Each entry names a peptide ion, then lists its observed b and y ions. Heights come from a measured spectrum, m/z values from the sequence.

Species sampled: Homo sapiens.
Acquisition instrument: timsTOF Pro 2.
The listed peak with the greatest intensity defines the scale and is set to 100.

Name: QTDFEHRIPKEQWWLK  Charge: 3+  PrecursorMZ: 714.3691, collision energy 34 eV
446.276 55 y3
692.398 91 y10²⁺
889.457 67 y6
898.983 83 y13²⁺
941.455 73 b14²⁺
956.497 67 y14²⁺
997.997 58 b15²⁺
1007.021 100 y15²⁺
1114.604 50 y8

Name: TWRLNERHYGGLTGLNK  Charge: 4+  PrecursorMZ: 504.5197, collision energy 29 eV
261.156 10 y2
374.240 16 y3
431.261 28 y4
444.235 13 b3
478.757 17 b7²⁺
532.309 31 y5
547.286 48 b8²⁺
557.319 11 b4
628.818 44 b9²⁺
645.393 11 y6
657.329 13 b10²⁺
671.362 7 b5
672.855 11 y12²⁺
685.839 100 b11²⁺
702.414 23 y7
729.876 17 y13²⁺
742.381 43 b12²⁺
759.436 7 y8
800.405 12 b6
821.416 43 b14²⁺
864.469 17 y15²⁺
956.506 8 b7
957.508 8 y16²⁺

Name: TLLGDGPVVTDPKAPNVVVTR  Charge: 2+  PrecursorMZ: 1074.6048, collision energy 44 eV
573.372 10 y5
852.483 100 b9
1068.557 80 b11
1080.652 53 y10
1296.727 70 y12

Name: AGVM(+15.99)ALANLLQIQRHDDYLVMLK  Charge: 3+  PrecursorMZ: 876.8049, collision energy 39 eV
375.170 71 b4
446.207 94 b5
559.291 67 b6
630.328 80 b7
709.366 84 y11²⁺
874.467 68 b16²⁺
881.480 44 y7
886.480 56 y14²⁺
1000.043 85 y16²⁺
1013.512 70 b18²⁺
1035.562 100 y17²⁺
1070.054 85 b19²⁺
1092.104 38 y18²⁺
1098.598 45 b11
1119.589 70 b20²⁺
1127.622 83 y19²⁺
1133.566 36 y9
1185.109 64 b21²⁺
1201.140 44 y20²⁺
1211.682 6 b12

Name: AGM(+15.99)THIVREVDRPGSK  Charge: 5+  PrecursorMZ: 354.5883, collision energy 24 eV
388.219 88 y4
544.320 49 y5
571.817 100 y10²⁺
628.359 98 y11²⁺
758.416 47 y7
1110.572 7 b10

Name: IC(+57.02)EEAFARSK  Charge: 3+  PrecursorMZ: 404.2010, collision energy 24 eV
274.122 51 b2
304.679 39 y5²⁺
390.246 34 y3
403.165 24 b3
404.719 50 y7²⁺
461.283 62 y4
469.241 40 y8²⁺
532.207 18 b4
549.256 100 y9²⁺
608.352 40 y5
679.389 25 y6
808.431 36 y7
937.474 30 y8

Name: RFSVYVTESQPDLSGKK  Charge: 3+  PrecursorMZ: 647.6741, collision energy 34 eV
324.190 30 y6²⁺
332.229 22 y3
372.716 29 y7²⁺
376.708 22 b6²⁺
391.209 15 b3
419.261 36 y4
427.232 55 b7²⁺
480.261 35 y9²⁺
490.277 67 b4
491.753 31 b8²⁺
532.345 19 y5
535.269 30 b9²⁺
544.783 17 y10²⁺
595.307 45 y11²⁺
599.299 16 b10²⁺
644.841 6 y12²⁺
647.372 37 y6
647.825 30 b11²⁺
653.341 100 b5
726.372 2 y13²⁺
744.425 84 y7
752.409 52 b6
761.880 24 b13²⁺
819.423 8 y15²⁺
853.457 38 b7
872.484 19 y8
959.516 34 y9
982.499 22 b8
1069.531 11 b9
1088.558 23 y10
1189.606 9 y11
1197.590 14 b10
1288.674 26 y12
1294.643 13 b11
1409.670 5 b12